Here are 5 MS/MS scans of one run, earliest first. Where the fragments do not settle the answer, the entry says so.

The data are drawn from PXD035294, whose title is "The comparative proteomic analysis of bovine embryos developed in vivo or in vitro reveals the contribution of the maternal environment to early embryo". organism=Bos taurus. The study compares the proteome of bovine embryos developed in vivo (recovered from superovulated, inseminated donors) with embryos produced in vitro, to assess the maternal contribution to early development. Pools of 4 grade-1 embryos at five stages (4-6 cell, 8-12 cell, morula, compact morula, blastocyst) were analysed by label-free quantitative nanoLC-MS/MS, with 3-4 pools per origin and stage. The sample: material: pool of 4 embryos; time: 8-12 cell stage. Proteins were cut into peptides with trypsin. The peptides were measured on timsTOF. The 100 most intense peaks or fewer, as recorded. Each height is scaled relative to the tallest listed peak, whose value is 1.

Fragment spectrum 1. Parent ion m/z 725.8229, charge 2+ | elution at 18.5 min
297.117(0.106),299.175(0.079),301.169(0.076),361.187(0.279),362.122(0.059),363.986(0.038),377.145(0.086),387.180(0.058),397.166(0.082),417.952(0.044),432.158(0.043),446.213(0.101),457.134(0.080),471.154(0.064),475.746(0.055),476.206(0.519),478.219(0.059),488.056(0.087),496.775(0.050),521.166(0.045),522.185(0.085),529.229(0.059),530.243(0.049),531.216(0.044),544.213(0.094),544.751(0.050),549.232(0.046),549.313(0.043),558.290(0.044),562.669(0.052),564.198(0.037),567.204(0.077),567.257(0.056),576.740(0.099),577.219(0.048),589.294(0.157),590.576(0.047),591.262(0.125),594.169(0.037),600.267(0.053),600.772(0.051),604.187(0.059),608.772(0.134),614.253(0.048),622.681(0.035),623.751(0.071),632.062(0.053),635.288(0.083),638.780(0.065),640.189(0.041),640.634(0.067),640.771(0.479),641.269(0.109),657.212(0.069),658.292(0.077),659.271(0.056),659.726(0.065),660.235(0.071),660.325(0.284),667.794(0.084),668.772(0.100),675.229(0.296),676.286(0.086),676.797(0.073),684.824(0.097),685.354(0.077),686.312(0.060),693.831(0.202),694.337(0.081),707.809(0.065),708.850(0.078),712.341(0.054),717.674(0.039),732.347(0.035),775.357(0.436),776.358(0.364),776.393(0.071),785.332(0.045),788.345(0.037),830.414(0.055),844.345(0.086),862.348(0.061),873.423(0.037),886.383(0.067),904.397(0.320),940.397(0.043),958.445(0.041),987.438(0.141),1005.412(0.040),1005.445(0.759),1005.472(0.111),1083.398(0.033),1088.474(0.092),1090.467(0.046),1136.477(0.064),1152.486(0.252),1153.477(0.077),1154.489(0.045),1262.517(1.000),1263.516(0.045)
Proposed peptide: VAQM[Oxidation]TEDAIDGER
Conf.: very strong
Chemical formula: C57H95N17O25S | Bond coverage: 9 of 12 | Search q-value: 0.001 | Source protein: Complement C3 (C3, Q2UVX4) | Cleavage: one end was not made by the enzyme | Stretches of unproven order: V1-A2, G11-R13
Annotated peaks:
| m/z | ion |
|---|---|
| 361.187 | y3 +GER |
| 476.206 | y4 +D |
| 589.294 | y5 +I |
| 660.325 | y6 +A |
| 775.357 | y7 +D |
| 904.397 | y8 +E |
| 1005.445 | y9 +T |
| 1152.486 | y10 +M[Oxidation] |
| 576.740 | y10++ |
| 640.771 | y11++ +Q |
| 299.175 | b3 +VAQ |
| 446.213 | b4 +M[Oxidation] |
| 676.286 | b6 +TE |
| 862.348 | b8 +DA |
| 1090.467 | b10 +ID |
| 886.383 | y8-H2O |
| 987.438 | y9-H2O |
| 1088.474 | y10-CH4SO |
| 1262.517 | y11-H2O |
| 608.772 | y11-CH4SO++ |
| 658.292 | b6-H2O |
| 659.271 | b6-NH3 |
| 844.345 | b8-H2O |
| 377.145 | internal QM[Oxidation]T |
| 641.269 | y11++ iso1 |
| 776.358 | y7 iso1 |
| 1263.516 | y11-H2O iso1 |

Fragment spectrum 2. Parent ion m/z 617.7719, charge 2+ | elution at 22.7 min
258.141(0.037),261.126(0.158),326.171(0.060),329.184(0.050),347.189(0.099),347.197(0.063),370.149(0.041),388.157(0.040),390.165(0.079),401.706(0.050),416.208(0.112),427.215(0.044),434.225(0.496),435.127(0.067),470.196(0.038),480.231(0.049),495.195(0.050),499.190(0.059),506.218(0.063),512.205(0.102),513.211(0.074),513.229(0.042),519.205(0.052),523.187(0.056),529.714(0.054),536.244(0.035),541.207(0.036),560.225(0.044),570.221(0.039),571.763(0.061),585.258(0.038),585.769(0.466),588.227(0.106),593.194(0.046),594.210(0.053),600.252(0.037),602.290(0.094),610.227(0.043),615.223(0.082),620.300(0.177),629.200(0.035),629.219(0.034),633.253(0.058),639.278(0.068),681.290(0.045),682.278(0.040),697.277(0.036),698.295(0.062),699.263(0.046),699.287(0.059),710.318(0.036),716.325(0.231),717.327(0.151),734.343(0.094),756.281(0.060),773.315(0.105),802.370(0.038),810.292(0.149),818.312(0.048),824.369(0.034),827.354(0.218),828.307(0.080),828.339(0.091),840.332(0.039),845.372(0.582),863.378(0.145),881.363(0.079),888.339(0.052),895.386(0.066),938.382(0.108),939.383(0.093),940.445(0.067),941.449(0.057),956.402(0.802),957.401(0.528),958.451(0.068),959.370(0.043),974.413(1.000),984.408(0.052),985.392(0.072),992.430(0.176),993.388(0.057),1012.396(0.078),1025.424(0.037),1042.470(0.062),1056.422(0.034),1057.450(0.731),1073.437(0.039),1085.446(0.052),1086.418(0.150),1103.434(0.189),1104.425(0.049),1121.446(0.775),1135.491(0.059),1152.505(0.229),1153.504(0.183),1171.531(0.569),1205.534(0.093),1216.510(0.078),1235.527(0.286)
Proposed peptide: none found

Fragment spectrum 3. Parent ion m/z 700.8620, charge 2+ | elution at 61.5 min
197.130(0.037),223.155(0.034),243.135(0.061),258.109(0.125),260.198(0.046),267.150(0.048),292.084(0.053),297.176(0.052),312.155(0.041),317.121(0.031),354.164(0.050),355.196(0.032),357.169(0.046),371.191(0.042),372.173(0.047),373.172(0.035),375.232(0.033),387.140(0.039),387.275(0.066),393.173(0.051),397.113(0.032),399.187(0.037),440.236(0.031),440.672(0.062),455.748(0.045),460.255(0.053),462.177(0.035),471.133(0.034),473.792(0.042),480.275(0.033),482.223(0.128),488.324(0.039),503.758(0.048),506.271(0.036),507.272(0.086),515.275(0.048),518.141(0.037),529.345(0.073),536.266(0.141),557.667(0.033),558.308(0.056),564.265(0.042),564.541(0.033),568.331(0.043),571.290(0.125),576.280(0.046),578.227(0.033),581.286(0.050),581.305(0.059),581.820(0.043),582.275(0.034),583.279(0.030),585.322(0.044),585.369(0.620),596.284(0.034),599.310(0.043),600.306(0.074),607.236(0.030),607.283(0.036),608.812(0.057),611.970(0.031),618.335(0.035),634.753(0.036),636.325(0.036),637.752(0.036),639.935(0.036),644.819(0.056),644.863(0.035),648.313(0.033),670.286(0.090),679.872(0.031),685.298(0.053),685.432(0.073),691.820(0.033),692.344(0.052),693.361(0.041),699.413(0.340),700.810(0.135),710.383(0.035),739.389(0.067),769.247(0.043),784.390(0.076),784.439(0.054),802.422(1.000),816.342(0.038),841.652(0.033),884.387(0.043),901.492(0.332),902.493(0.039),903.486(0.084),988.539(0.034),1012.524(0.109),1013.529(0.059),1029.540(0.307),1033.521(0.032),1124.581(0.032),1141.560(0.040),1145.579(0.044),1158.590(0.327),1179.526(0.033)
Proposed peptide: ELEQVCNPIISR
Conf.: very strong
Chemical formula: C59H101N17O20S | Bond coverage: 7 of 11 | Stretches of unproven order: E1-L2, C6-N7, I10-R12
Annotated peaks:
| m/z | ion |
|---|---|
| 375.232 | y3 +ISR |
| 488.324 | y4 +I |
| 585.369 | y5 +P |
| 802.422 | y7 +CN |
| 901.492 | y8 +V |
| 1029.540 | y9 +Q |
| 515.275 | y9++ |
| 1158.590 | y10 +E |
| 243.135 | b2 +EL |
| 372.173 | b3 +E |
| 599.310 | b5 +QV |
| 816.342 | b7 +CN |
| 1012.524 | y9-NH3 |
| 506.271 | y9-H2O++ |
| 1141.560 | y10-NH3 |
| 571.290 | y10-NH3++ |
| 354.164 | b3-H2O |
| 482.223 | b4-H2O |
| 581.286 | b5-H2O |
| 582.275 | b5-NH3 |
| 685.298 | b6-NH3 |
| 692.344 | p-NH3++ |
| 258.109 | internal EQ |
| 371.191 | internal LEQ |
| 902.493 | y8 iso1 |
| 1013.529 | y9-NH3 iso1 |

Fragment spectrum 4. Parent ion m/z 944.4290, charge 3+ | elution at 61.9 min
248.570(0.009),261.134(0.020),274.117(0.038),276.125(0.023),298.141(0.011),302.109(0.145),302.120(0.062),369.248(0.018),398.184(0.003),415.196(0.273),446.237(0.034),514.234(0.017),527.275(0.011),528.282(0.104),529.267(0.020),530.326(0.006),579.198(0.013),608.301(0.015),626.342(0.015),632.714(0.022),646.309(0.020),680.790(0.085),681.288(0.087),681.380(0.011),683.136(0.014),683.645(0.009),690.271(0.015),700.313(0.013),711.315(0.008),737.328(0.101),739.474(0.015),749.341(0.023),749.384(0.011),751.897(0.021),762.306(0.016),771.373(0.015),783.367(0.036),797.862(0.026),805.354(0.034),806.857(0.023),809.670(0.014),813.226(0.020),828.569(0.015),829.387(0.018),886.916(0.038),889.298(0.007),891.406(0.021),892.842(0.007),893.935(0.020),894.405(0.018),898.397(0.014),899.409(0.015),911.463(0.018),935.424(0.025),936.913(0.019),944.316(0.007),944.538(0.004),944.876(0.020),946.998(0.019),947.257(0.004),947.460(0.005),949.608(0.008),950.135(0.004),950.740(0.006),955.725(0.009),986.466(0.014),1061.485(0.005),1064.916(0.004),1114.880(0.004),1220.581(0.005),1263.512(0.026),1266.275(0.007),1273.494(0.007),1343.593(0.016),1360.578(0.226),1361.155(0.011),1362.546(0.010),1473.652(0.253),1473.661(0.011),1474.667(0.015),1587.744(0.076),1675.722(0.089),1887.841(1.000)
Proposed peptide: NSLEDNSWVFPSPPKSSETTFGEM[Oxidation]K selected as M+1
Conf.: very weak
Other contenders: N[Deamidated]SLEDNSWVFPSPPKSSETTFGEM[Oxidation]K (very weak); DTPETSQIRRDSPETSEMLEPC[Carbamidomethyl]PR (very weak)
Annotated peaks (top candidate):
| m/z | ion |
|---|---|
| 829.387 | y7 |
| 415.196 | y7++ |
| 771.373 | y14++ |
| 1473.661 | b13 |
| 711.315 | y6-NH3 |
| 298.141 | b3-NH3 |
| 1474.667 | b13 iso1 |

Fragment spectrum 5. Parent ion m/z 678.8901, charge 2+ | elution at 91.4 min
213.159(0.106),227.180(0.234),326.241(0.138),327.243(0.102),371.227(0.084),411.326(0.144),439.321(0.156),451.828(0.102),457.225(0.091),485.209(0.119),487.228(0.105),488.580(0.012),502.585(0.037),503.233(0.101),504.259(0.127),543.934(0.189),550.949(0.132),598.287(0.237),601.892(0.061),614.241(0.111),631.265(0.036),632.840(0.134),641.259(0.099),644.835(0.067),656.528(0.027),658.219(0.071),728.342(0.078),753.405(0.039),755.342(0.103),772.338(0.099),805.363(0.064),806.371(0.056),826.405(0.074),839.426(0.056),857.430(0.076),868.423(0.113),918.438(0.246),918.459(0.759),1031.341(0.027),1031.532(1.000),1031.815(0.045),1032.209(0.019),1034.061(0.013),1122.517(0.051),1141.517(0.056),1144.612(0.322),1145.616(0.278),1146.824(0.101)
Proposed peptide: VLLILD[Dehydrated]GFDELK
Conf.: very weak
Annotated peaks:
| m/z | ion |
|---|---|
| 504.259 | y4 |
| 805.363 | y7 +D[Dehydrated]GF |
| 918.459 | y8 +L |
| 1031.532 | y9 +I |
| 1144.612 | y10 +L |
| 213.159 | b2 +VL |
| 326.241 | b3 +L |
| 439.321 | b4 +I |
| 371.227 | y3-H2O |
| 487.228 | y4-NH3 |
| 411.326 | a4 |
| 806.371 | y7 iso1 |
| 1145.616 | y10 iso1 |